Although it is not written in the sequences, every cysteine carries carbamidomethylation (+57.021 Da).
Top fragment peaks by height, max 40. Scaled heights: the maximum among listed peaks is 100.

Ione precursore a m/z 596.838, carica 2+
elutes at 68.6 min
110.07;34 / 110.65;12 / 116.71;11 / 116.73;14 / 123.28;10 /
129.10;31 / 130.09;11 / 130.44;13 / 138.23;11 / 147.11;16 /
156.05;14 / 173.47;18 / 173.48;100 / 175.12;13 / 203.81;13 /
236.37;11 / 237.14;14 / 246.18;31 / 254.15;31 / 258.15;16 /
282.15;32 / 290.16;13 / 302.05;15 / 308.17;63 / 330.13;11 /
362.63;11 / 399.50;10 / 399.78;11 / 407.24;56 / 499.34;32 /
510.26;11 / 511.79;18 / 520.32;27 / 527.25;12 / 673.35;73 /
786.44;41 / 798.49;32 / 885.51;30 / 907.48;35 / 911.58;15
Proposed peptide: GLHVLPQSDVK (confidence 99%)
Chemical formula: C53H89N15O16 | Bond coverage: 6 of 10 | Observed mass: 1191.661 Da
Peaks accounted for:
110.07;34 (immonium H) / 110.65;12 (unassigned) / 116.71;11 (unassigned) / 116.73;14 (unassigned) / 123.28;10 (unassigned) /
129.10;31 (y1-H2O) / 130.09;11 (y1-NH3) / 130.44;13 (unassigned) / 138.23;11 (unassigned) / 147.11;16 (y1) /
156.05;14 (unassigned) / 173.47;18 (unassigned) / 173.48;100 (unassigned) / 175.12;13 (unassigned) / 203.81;13 (unassigned) /
236.37;11 (unassigned) / 237.14;14 (int. HV) / 246.18;31 (y2) / 254.15;31 (unassigned) / 258.15;16 (unassigned) /
282.15;32 (unassigned) / 290.16;13 (b3-H2O) / 302.05;15 (unassigned) / 308.17;63 (b3) / 330.13;11 (unassigned) /
362.63;11 (unassigned) / 399.50;10 (unassigned) / 399.78;11 (unassigned) / 407.24;56 (b4) / 499.34;32 (unassigned) /
510.26;11 (unassigned) / 511.79;18 (y9 2+) / 520.32;27 (b5) / 527.25;12 (int. PQSDV) / 673.35;73 (y6) /
786.44;41 (y7) / 798.49;32 (unassigned) / 885.51;30 (y8) / 907.48;35 (unassigned) / 911.58;15 (unassigned)

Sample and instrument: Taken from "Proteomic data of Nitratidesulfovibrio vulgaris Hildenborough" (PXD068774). The sample was taken from Nitratidesulfovibrio vulgaris str. Hildenborough. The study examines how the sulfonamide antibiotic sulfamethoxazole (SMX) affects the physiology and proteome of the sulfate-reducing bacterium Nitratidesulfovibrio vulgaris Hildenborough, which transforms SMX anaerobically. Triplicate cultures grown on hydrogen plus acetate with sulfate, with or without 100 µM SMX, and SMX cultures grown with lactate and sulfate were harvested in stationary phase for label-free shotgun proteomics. Sample conditions: strain: Hildenborough DSM 644; material: whole cell pellet; treatment: no sulfamethoxazole; dose: 0 µM; medium: hydrogen, acetate, sulfate; time: day 31, late stationary phase; extract: tryptic digest of crude extract. Cleaved with trypsin. Mass spectrometer Orbitrap Fusion, fragmentation HCD.